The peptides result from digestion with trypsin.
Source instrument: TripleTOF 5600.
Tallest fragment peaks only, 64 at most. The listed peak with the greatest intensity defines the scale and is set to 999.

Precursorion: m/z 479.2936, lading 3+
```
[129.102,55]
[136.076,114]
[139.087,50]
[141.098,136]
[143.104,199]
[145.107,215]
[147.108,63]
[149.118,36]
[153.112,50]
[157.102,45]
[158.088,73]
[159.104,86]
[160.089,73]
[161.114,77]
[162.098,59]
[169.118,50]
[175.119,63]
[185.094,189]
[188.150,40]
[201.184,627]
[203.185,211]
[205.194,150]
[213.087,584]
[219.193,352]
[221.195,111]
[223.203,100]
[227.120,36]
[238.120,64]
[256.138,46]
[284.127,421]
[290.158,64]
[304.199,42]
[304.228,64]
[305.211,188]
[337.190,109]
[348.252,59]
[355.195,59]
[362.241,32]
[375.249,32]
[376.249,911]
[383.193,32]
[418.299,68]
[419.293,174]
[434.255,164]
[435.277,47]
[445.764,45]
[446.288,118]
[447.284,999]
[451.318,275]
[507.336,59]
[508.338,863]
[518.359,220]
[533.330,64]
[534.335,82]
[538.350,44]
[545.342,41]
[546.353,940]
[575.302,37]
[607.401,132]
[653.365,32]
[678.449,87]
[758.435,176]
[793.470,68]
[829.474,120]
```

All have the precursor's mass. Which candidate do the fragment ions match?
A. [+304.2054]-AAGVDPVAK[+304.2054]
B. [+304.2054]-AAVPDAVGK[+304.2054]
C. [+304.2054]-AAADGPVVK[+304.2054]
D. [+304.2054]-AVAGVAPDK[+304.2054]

B - [+304.2054]-AAVPDAVGK[+304.2054]. Totals of matched b and y ions: 3 for A, 11 for B, 3 for C and 4 for D.

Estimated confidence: 0.99
Peak identities: 451.32 y1 | 508.34 y2 | 607.40 y3 | 678.45 y4 | 793.47 y5 | 445.76 y6++ | 376.25 b1 | 447.28 b2 | 546.35 b3 | 758.44 b5 | 829.47 b6 | 348.25 a1 | 419.29 a2 | 518.36 a3 | 213.09 int(PD) | 383.19 int(AVPD) | 305.21 intact tag